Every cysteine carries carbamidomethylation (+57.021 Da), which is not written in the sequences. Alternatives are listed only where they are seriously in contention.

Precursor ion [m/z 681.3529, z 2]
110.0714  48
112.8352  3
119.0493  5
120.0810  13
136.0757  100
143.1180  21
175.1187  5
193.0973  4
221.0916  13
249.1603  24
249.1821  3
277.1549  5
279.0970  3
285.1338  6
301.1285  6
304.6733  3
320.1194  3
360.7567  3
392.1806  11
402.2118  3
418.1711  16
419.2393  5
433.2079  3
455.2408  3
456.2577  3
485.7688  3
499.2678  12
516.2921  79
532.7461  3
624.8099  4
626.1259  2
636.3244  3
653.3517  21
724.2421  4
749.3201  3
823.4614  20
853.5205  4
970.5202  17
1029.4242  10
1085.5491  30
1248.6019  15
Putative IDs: {"IYDFGLHPPFR": 0.99}
PTMs: none
Theoretical neutral mass: 1360.6928 Da
Matched intensity: 79%
Backbone bonds with an ion: 8 of 10
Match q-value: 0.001
Measured neutral mass: 1360.691 Da
Order not fixed by the main ion series: G5-L6, P9-F10
Marked peaks:
175.12,y1
419.24,y3
516.29,y4
653.35,y5
823.46,y7
970.52,y8
485.77,y8(2+)
1085.55,y9
1248.60,y10
624.81,y10(2+)
277.15,b2
392.18,b3
402.21,y3-NH3
499.27,y4-NH3
636.32,y5-NH3
249.16,a2
279.10,int. YD
433.21,int. DFGL
455.24,int. FGLH
110.07,H immonium
120.08,F immonium
136.08,Y immonium

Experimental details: Source species: Bacillus amyloliquefaciens. The sample: strain: Ba168 (CGMCC 6462); material: culture supernatant proteins; medium: inorganic nitrogen medium (glucose, ammonium sulfate); time: 72 h; extract: ammonium sulfate precipitate, tryptic digest. The protease here was trypsin. Recorded on Q Exactive.